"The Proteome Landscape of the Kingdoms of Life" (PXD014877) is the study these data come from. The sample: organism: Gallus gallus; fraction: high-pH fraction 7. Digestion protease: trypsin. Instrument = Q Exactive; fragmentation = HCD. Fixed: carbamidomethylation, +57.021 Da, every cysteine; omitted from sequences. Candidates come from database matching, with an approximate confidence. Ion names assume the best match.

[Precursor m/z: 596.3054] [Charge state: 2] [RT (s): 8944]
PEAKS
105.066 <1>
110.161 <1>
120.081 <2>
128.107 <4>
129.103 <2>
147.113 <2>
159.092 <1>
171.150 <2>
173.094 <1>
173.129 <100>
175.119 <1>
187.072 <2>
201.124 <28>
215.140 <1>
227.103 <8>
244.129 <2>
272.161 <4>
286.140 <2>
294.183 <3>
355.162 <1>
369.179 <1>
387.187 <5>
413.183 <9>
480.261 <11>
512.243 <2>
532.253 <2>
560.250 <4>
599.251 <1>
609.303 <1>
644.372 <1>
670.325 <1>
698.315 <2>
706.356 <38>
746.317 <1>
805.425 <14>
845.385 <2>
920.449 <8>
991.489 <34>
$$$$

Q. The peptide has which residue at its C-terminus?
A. Lysine, symbol K.

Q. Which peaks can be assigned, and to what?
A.
147.11 y1 +K
294.18 y2 +F
480.26 y3 +W
609.30 y4 +E
706.36 y5 +P
805.43 y6 +V
920.45 y7 +D
991.49 y8 +A
201.12 b2 +SI
272.16 b3 +A
387.19 b4 +D
129.10 y1-H2O
369.18 b4-H2O
173.13 a2
187.07 internal AD
227.10 internal PE
286.14 internal ADV
413.18 internal PEW
560.25 internal PEWF
120.08 immonium F
159.09 immonium W

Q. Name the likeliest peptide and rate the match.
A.
1. SIADVPEWFK (confidence 0.99)

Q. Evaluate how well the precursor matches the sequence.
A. The m/z calculates to 596.3059, so the error is -0.8 ppm.